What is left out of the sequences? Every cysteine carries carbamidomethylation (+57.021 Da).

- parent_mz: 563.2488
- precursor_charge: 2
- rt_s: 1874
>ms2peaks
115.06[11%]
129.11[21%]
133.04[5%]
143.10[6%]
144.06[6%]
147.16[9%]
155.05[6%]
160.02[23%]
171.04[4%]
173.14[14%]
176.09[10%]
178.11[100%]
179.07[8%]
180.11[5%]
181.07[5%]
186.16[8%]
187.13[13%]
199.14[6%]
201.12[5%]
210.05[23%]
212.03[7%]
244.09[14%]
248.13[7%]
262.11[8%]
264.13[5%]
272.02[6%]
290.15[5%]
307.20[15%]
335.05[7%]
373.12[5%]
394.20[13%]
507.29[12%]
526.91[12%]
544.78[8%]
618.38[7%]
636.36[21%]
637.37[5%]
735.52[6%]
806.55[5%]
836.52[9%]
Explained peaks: 147.16 y1 +K | 307.20 y2 +C | 394.20 y3 +S | 507.29 y4 +L | 636.36 y5 +E | 735.52 y6 +V | 836.52 y7 +T | 129.11 y1-H2O | 618.38 y5-H2O | 272.02 b2-H2O | 373.12 b3-H2O | 262.11 a2 | 637.37 y5 13C
Sequence: ECTVELSCK (99%)
Modified residues: only the fixed ones; Matched intensity: 30%; Backbone bonds with an ion: 7 of 8; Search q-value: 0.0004; Precursor neutral mass: 1124.483 Da; Order taken from the database: E1-C2

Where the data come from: Enzymatic digestion was performed using trypsin. The data were collected using HCD fragmentation. MS2 resolution: low (0.5 m/z tolerance).